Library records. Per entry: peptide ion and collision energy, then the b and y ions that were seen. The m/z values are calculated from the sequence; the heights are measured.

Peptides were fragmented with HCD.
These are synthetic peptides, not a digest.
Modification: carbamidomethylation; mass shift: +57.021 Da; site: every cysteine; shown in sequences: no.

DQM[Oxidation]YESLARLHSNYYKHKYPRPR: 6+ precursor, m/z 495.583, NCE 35
m/z 175.12, Int. 874 [y1];
m/z 244.09, Int. 416 [b2];
m/z 263.17, Int. 83 [y4++];
m/z 272.17, Int. 166 [y2];
m/z 318.52, Int. 541 [y7+++];
m/z 344.70, Int. 208 [y5++];
m/z 361.22, Int. 42 [y8+++];
m/z 391.13, Int. 208 [b3];
m/z 408.75, Int. 666 [y6++];
m/z 415.57, Int. 125 [y9+++];
m/z 428.27, Int. 83 [y3];
m/z 469.93, Int. 208 [y10+++];
m/z 477.28, Int. 999 [y7++];
m/z 507.94, Int. 42 [y11+++];
m/z 536.95, Int. 291 [y12+++];
m/z 541.32, Int. 541 [y8++];
m/z 582.64, Int. 83 [y13+++];
m/z 620.33, Int. 83 [y14+++];
m/z 622.85, Int. 375 [y9++];
m/z 672.37, Int. 83 [y15+++];
m/z 688.39, Int. 125 [y5];
m/z 696.05, Int. 166 [y16+++];
m/z 704.39, Int. 166 [y10++];
m/z 733.74, Int. 42 [y17+++];
m/z 761.41, Int. 125 [y11++];
m/z 762.75, Int. 125 [y18+++];
m/z 804.92, Int. 125 [y12++];
m/z 805.76, Int. 42 [y19+++];
m/z 816.48, Int. 83 [y6]

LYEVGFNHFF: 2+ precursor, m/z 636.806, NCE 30
m/z 166.09, Int. 40 [y1];
m/z 277.15, Int. 999 [b2];
m/z 313.15, Int. 50 [y2];
m/z 406.20, Int. 549 [b3];
m/z 434.21, Int. 30 [y7++];
m/z 450.21, Int. 270 [y3];
m/z 505.27, Int. 30 [b4];
m/z 564.26, Int. 170 [y4];
m/z 711.32, Int. 80 [y5];
m/z 768.35, Int. 649 [y6];
m/z 867.41, Int. 500 [y7];
m/z 960.46, Int. 30 [b8];
m/z 996.46, Int. 599 [y8];
m/z 1159.52, Int. 140 [y9]

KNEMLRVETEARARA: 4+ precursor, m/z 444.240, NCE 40
m/z 237.15, Int. 440 [y4++];
m/z 243.15, Int. 90 [b2];
m/z 246.16, Int. 50 [y2];
m/z 272.67, Int. 999 [y5++];
m/z 317.19, Int. 120 [y3];
m/z 337.19, Int. 20 [y6++];
m/z 386.88, Int. 20 [y10+++];
m/z 387.71, Int. 200 [y7++];
m/z 424.58, Int. 60 [y11+++];
m/z 452.24, Int. 80 [y8++];
m/z 468.26, Int. 160 [y12+++];
m/z 501.77, Int. 170 [y9++];
m/z 510.27, Int. 10 [b13+++];
m/z 511.27, Int. 160 [y13+++];
m/z 549.29, Int. 549 [y14+++];
m/z 562.30, Int. 20 [b14+++];
m/z 579.82, Int. 10 [y10++];
m/z 636.36, Int. 30 [y11++];
m/z 701.88, Int. 20 [y12++]